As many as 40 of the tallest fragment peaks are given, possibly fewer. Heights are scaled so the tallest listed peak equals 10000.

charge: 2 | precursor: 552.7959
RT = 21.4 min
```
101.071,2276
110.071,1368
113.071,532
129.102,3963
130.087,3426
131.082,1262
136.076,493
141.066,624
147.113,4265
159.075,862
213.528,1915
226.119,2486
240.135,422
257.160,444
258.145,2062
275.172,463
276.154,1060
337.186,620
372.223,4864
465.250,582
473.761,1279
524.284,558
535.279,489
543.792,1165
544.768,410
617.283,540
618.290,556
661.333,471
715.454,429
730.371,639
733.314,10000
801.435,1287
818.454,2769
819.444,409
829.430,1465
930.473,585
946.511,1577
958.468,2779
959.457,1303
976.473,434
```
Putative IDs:
- GTQCARIVEK: near certain
Modifications: none; Molecular formula: C45H81N15O15S; Calculated mass: 1103.5757 Da; Precursor error: +1.4 ppm; Backbone bonds with an ion: 8 of 9; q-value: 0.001
Fragment matches: 101.071 Imm-Q; 129.102 y1-H2O; 130.087 y1-NH3; 131.082 a2; 141.066 b2-H2O; 147.113 y1; 159.075 b2; 258.145 y2-H2O; 276.154 y2; 465.250 y8-NH3(2+); 473.761 y8(2+); 524.284 y9(2+); 543.792 parent-H2O(2+); 617.283 b6; 715.454 y6; 730.371 b7; 801.435 y7-NH3; 818.454 y7; 829.430 b8; 946.511 y8; 958.468 b9

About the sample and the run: Material from Mus musculus was analysed. Sample conditions: strain: C57BL/10J; extract: SDS lysate, MED FASP LysC and trypsin digest. Protein cleavage by trypsin. Note that the data were acquired on Q Exactive HF with HCD fragmentation.